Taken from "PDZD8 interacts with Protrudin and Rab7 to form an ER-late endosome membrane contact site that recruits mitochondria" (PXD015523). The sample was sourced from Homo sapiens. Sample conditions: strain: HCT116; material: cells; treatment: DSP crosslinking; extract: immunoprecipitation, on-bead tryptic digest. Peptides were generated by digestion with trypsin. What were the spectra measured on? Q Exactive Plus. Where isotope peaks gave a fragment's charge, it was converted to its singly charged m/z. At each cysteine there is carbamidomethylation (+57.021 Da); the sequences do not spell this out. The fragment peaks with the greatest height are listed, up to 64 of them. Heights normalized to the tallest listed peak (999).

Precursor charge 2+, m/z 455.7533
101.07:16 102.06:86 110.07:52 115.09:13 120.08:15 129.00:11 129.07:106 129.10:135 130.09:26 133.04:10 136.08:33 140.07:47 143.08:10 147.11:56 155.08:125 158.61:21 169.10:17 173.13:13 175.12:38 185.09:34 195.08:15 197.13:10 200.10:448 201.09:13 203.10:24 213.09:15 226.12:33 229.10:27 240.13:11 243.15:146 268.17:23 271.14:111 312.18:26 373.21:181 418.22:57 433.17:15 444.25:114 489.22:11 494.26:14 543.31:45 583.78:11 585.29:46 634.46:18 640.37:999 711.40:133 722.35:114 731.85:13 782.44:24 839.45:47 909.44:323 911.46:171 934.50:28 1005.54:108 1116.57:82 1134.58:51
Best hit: AGAAPVAPEK
Match probability: 99%
Modifications: none | Formula: C40H67N11O13 | Calculated monoisotopic mass: 909.4920 Da | Organism: Homo sapiens
Labelled peaks:
a2 101.07
imm E 102.06
int(AA-CO) 115.09
b2 129.07
y1-H2O 129.10
y1-NH3 130.09
int(AA) 143.08
y1 147.11
int(AP) 169.10
int(PV) 197.13
b3 200.10
int(AAP) 240.13
a4 243.15
int(APV) 268.17
b4 271.14
y3 373.21
y4 444.25
int(PVAPE) 494.26
y5 543.31
y6 640.37
y7 711.40
y8 782.44
y9 839.45